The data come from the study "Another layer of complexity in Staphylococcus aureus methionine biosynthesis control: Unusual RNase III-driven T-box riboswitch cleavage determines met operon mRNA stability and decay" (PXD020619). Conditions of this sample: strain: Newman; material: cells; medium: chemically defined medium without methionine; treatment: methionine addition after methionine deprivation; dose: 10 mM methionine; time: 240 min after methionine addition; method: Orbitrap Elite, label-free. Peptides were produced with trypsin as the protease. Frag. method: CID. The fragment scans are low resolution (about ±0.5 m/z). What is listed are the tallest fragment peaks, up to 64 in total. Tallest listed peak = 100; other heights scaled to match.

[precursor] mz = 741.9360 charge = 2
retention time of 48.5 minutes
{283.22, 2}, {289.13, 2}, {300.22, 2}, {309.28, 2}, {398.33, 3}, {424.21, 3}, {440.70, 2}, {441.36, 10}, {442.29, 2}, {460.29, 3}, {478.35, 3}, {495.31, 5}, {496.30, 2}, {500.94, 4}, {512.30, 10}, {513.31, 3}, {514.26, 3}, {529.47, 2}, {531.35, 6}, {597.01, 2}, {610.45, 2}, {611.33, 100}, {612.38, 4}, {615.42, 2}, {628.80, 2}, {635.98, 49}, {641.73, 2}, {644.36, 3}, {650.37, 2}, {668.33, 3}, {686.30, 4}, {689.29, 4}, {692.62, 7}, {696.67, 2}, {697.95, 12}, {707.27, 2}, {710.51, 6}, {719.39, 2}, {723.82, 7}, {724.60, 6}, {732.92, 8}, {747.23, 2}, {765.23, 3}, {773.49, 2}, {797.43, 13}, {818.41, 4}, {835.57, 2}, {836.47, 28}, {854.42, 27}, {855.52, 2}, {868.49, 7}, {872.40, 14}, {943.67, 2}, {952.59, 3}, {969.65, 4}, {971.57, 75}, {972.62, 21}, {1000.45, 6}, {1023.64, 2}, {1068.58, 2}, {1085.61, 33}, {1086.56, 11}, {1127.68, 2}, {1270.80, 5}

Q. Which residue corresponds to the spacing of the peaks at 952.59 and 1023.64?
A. The spacing comes out at 71.05. That corresponds to alanine (A), residue mass 71.04.

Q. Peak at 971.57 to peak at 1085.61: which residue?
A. A gap of 114.04 fits asparagine (N), residue mass 114.04.

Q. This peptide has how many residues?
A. Residues: 13.

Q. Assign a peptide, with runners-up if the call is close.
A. VIK[Carbamidomethyl]NPETIATAIR
Posterior probability: 90%
Runners-up: none

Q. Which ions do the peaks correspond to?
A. b3 = 398.33; y4 = 460.29; b4-NH3 = 495.31; b4-NH3 13C = 496.30; b4 = 512.30; y5-NH3 = 514.26; y5 = 531.35; y11²⁺ = 635.98; y6 = 644.36; a6 = 710.51; p-H2O²⁺ = 732.92; b8 = 952.59; y9 = 971.57; y9 13C = 972.62; b9 = 1023.64; y10 = 1085.61; y10 13C = 1086.56; y11 = 1270.80

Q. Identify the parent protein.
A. Threonine synthase (thrC, A0A0H3KG89), residues 230 to 242.

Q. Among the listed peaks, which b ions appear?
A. b3, b4, b8 and b9.

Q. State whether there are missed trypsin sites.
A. It has none.